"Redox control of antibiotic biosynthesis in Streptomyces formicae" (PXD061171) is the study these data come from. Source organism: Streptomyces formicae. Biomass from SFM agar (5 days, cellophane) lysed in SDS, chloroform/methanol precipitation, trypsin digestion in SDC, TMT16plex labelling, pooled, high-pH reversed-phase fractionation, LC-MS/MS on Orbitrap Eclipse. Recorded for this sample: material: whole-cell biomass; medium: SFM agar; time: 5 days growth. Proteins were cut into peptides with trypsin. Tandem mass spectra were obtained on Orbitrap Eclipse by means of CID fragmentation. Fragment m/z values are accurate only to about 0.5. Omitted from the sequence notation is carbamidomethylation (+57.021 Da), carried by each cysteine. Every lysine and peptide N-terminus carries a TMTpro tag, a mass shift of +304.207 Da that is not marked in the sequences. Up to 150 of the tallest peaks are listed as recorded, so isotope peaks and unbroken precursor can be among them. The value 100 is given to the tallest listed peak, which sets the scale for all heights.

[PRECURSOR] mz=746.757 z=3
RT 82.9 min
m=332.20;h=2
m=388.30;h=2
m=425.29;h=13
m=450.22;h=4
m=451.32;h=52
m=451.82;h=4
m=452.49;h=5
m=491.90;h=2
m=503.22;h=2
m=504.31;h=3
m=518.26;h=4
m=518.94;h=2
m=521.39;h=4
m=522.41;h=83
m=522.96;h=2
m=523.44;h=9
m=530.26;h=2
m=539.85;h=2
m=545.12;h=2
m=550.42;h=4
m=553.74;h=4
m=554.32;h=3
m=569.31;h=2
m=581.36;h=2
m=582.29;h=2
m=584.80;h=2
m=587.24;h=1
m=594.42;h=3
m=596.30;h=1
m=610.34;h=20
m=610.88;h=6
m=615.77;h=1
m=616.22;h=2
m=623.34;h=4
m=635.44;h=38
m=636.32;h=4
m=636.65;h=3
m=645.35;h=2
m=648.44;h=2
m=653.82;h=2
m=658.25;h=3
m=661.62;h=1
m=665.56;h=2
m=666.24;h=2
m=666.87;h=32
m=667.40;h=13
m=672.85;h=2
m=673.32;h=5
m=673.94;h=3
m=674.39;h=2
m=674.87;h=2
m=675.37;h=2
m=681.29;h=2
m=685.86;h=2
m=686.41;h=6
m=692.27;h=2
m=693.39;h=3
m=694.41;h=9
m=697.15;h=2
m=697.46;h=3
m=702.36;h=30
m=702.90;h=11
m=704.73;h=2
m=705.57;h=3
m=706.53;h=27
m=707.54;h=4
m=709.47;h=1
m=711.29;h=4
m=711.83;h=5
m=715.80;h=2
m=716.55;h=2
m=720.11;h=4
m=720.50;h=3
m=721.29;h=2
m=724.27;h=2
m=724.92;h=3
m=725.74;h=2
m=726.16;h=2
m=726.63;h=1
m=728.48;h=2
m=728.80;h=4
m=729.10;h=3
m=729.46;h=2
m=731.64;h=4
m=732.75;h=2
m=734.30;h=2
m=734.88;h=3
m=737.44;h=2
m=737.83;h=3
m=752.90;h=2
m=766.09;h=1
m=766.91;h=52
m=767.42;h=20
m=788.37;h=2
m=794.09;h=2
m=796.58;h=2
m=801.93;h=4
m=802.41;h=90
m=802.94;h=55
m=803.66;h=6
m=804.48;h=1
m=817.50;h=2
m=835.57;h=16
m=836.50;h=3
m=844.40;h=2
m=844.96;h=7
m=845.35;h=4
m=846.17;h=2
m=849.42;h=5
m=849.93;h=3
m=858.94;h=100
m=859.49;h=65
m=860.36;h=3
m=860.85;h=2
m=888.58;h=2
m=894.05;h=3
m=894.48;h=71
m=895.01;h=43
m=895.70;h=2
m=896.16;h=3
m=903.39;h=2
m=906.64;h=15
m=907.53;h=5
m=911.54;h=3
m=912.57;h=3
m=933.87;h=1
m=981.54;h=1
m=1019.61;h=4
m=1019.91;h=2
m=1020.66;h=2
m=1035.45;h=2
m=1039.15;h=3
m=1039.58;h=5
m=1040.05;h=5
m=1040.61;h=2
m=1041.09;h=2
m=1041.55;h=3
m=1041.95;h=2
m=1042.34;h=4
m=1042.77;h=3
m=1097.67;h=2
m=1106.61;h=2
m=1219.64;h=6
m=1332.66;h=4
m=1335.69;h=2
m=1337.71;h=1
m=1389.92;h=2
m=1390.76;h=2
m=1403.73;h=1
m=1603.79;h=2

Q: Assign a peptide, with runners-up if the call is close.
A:
* RSDADGEAILAEALAK: high, 99%

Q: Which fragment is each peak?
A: 425.29 (b5²⁺), 451.32 (y1), 522.41 (y2), 610.34 (b9²⁺), 635.44 (y3), 636.32 (y3 iso1), 666.87 (b10²⁺ or y10²⁺), 702.36 (b11²⁺), 706.53 (y4), 707.54 (y4 iso1), 766.91 (b12²⁺), 802.41 (b13²⁺), 835.57 (y5), 836.50 (y5 iso1), 849.42 (b5), 858.94 (b14²⁺), 894.48 (b15²⁺), 906.64 (y6), 907.53 (y6 iso1), 1019.61 (y7), 1219.64 (b9), 1332.66 (b10), 1389.92 (y11), 1390.76 (y11 iso1)

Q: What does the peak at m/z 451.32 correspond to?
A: That peak, m/z 451.32, is y1: the last residue (K), charge 1+.

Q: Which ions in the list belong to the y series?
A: y1, y2, y3, y4, y5, y6, y7 and y11.

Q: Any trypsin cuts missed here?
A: The enzyme failed to cut after R1, giving a count of 1.